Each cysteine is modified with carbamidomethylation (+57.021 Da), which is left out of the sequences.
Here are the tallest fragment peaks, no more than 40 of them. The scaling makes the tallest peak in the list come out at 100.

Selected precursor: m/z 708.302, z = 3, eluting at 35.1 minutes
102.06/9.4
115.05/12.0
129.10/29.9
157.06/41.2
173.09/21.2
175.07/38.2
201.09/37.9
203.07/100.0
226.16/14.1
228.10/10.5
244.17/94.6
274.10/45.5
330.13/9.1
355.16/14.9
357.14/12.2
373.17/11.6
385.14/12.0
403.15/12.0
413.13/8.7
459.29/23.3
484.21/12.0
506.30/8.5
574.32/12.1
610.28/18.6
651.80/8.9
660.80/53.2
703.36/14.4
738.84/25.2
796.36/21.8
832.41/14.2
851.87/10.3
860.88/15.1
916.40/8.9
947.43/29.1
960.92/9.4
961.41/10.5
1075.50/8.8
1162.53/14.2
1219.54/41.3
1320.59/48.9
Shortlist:
- SDAEEDGVTGSQDEEDSKPK (high)
PTMs: none
Elemental formula: C83H131N23O42
Backbone bonds with an ion: 15 of 19
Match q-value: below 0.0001
Species: Mus musculus
Measured neutral mass: 2121.884 Da
Residues whose order the peaks leave open: S1-D2, G7-V8, S17-K18, P19-K20
Annotation: 102.06 = immonium E, 129.10 = y1-18, 173.09 = internal AE-28, 175.07 = a2, 201.09 = internal AE, 203.07 = b2, 226.16 = y2-18, 244.17 = y2, 274.10 = b3, 330.13 = internal AEE, 373.17 = internal DGVT, 385.14 = b4-18, 403.15 = b4, 459.29 = y4, 574.32 = y5, 610.28 = y11(2+), 651.80 = y12-18(2+), 660.80 = y12(2+), 703.36 = y6, 738.84 = y14(2+), 796.36 = y15(2+), 832.41 = y7, 851.87 = y16-18(2+), 860.88 = y16(2+), 916.40 = y17-18(2+), 947.43 = y8, 960.92 = y18(2+), 1075.50 = y9, 1162.53 = y10, 1219.54 = y11, 1320.59 = y12

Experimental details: Species sampled: Mus musculus. Experimental condition: genotype: wild type; material: intestine; extract: integral membrane fraction (carbonate-extracted); time: adult. Cleaved with trypsin.